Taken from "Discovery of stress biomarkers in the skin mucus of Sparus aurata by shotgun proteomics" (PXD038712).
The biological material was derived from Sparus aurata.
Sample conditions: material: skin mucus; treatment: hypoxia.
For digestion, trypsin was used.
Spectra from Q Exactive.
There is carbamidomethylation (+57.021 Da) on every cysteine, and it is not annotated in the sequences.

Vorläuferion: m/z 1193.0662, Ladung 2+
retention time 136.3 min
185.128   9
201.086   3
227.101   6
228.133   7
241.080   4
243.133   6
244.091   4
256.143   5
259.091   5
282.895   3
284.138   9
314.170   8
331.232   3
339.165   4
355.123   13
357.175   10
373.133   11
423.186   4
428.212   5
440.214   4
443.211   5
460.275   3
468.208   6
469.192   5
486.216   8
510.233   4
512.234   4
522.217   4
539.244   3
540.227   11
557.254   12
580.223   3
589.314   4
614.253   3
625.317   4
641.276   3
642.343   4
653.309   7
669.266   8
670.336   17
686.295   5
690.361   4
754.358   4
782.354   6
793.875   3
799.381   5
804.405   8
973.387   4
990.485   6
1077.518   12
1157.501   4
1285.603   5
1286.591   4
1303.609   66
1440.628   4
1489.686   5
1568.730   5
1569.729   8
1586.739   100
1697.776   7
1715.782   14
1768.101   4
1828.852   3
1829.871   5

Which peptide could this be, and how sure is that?
AIEENLEPWPESWNTEEALK - very strong

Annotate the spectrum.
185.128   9 b2
201.086   3 int. EA
227.101   6 int. EP
228.133   7 int. NL
241.080   4 int. EE-H2O
243.133   6 int. IE
244.091   4 int. EN
256.143   5 int. PW-CO
259.091   5 int. EE
282.895   3 n/a
284.138   9 int. PW
314.170   8 b3
331.232   3 y3
339.165   4 int. ENL-H2O
355.123   13 int. EEN-H2O
357.175   10 int. ENL
373.133   11 int. EEN
423.186   4 n/a
428.212   5 n/a
440.214   4 n/a
443.211   5 b4
460.275   3 y4
468.208   6 n/a
469.192   5 n/a
486.216   8 int. IEEN
510.233   4 int. EPWP
512.234   4 n/a
522.217   4 n/a
539.244   3 b5-H2O
540.227   11 b5-NH3
557.254   12 b5
580.223   3 n/a
589.314   4 y5
614.253   3 int. PESWN
625.317   4 n/a
641.276   3 n/a
642.343   4 a6
653.309   7 b6-NH3
669.266   8 n/a
670.336   17 b6
686.295   5 n/a
690.361   4 y6
754.358   4 n/a
782.354   6 b7-NH3
793.875   3 y13++
799.381   5 b7
804.405   8 y7
973.387   4 n/a
990.485   6 y8
1077.518   12 y9
1157.501   4 n/a
1285.603   5 y11-H2O
1286.591   4 y11-NH3
1303.609   66 y11
1440.628   4 n/a
1489.686   5 y12
1568.730   5 y13-H2O
1569.729   8 y13-H2O isotope
1586.739   100 y13
1697.776   7 y14-H2O
1715.782   14 y14
1768.101   4 n/a
1828.852   3 y15
1829.871   5 y15 isotope